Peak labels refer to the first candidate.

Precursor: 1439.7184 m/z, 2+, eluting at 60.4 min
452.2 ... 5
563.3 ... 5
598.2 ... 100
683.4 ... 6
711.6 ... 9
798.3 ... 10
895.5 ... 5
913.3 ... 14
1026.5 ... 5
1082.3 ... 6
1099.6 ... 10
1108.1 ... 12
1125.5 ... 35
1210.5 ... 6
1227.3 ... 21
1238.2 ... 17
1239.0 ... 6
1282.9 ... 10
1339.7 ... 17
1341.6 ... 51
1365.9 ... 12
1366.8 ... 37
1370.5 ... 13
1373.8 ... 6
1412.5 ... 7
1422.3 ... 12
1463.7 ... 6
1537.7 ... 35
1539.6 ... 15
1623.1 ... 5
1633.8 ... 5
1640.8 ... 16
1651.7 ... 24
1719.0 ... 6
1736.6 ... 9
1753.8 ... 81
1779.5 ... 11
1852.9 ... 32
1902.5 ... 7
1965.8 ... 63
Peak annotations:
598.2: y6+
683.4: b8+
798.3: y8+
895.5: y9-H2O+
913.3: y9+
1026.5: y10+
1082.3: b11-NH3+
1099.6: b11+
1125.5: y11+
1210.5: b12-NH3+
1227.3: b12+
1339.7: y13+
1341.6: b13+
1537.7: y15+
1539.6: b15+
1633.8: y16-H2O+
1640.8: b16+
1651.7: y16+
1736.6: b17-NH3+
1753.8: b17+
1852.9: b18+
1965.8: b19+
Matches: {"AGGLGDVIC[+57.0215]QQQNPTTIVIDSLPDAPAQ": "90%"}
Modified residues: carbamidomethylation on C9
Calculated mass: 2877.4178 Da
Error: +1.5 ppm
Matched intensity: 75%
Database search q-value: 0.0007
Taxon: Verticillium longisporum
Measured neutral mass: 2877.422 Da
Specificity: one end was not made by the enzyme

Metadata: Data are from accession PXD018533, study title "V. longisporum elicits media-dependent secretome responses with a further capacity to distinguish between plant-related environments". Sample: Verticillium longisporum. Recorded for this sample: strain: Vl43; material: culture supernatant (exoproteome); medium: simulated xylem medium; time: 4 days in test medium after 4 days pre-culture. Digestion was done with trypsin. Instrument: LTQ Orbitrap Velos; fragmentation: CID. MS2 resolution: low (0.5 m/z tolerance).